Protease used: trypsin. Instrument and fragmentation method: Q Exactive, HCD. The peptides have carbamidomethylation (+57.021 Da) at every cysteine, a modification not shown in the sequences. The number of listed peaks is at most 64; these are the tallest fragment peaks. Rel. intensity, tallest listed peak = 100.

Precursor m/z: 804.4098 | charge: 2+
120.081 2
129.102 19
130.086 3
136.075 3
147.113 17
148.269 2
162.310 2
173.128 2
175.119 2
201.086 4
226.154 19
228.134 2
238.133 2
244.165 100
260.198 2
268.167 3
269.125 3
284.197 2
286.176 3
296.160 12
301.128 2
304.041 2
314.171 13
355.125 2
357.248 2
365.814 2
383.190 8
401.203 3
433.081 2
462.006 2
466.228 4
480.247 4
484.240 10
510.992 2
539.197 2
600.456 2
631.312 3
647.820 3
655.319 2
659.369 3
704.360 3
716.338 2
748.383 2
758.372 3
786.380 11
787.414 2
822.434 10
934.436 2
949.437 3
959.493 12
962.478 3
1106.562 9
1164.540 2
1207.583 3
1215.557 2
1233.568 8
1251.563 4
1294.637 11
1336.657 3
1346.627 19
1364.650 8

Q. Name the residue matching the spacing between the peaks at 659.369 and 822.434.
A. The match is tyrosine (Y): gap 163.065, residue mass 163.063.

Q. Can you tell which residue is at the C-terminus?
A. That is lysine (K).

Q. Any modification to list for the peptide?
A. Yes, namely acetylation on the N-terminus.

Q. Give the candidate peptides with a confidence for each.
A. (ac)-ASLSTFHYQSSLPK
Confidence: high, 99%

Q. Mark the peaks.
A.
244.165 y2
129.102 y1-H2O
1346.627 b12-H2O
226.154 y2-H2O
147.113 y1
314.171 b3
959.493 y8
296.160 b3-H2O
786.380 b7
1294.637 y11
822.434 y7
484.240 b5-H2O
1106.562 y9
1364.650 b12
383.190 b4-H2O
1233.568 b11-H2O
201.086 b2
480.247 y8++
1251.563 b11
286.176 a3
401.203 b4
949.437 b8
136.075 immonium Y
130.086 y1-NH3
659.369 y6
647.820 y11++
631.312 b6-H2O
1336.657 a12
704.360 y12++
301.128 int(HY)
1164.540 b10
120.081 immonium F
357.248 y3